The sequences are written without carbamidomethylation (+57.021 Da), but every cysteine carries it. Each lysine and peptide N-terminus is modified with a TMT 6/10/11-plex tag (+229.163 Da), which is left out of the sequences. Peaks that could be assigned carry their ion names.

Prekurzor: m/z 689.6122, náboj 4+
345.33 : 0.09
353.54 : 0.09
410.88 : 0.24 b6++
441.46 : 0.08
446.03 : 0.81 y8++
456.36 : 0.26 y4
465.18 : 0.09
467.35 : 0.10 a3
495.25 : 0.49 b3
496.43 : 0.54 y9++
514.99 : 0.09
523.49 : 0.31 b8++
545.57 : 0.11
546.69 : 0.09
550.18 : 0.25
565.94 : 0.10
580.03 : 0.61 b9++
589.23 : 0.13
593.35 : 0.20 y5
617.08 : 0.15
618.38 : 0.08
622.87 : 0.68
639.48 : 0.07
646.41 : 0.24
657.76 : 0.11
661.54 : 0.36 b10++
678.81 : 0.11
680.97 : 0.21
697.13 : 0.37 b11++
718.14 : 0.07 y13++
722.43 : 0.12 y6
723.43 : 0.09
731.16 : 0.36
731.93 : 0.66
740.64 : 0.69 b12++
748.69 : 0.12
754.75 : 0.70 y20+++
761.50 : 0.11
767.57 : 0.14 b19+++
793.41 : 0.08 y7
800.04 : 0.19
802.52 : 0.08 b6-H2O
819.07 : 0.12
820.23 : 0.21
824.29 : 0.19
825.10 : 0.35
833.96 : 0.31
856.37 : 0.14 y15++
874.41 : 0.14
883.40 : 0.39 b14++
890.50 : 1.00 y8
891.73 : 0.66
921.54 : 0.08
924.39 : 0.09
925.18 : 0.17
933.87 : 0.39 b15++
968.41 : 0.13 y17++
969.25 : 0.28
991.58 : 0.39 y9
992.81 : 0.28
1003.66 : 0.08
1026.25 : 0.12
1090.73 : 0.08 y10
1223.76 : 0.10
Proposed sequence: GAHPNNPQIYASWVTPAEHPAIR (confidence 99%)
Modified residues: only the fixed ones
Theoretical neutral mass: 2754.4193 Da
Error: +0.1 ppm
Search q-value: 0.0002
Protein: YgeY family selenium metabolism-linked hydrolase (PAPYR_7431, A0ABQ8UGZ3)
Protein positions: 379-401
Species: Paratrimastix pyriformis

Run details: Taxonomy: Paratrimastix pyriformis. The proteins had been digested by trypsin. Spectra from Orbitrap Fusion, fragmentation method CID. Fragment m/z values are accurate only to about 0.5.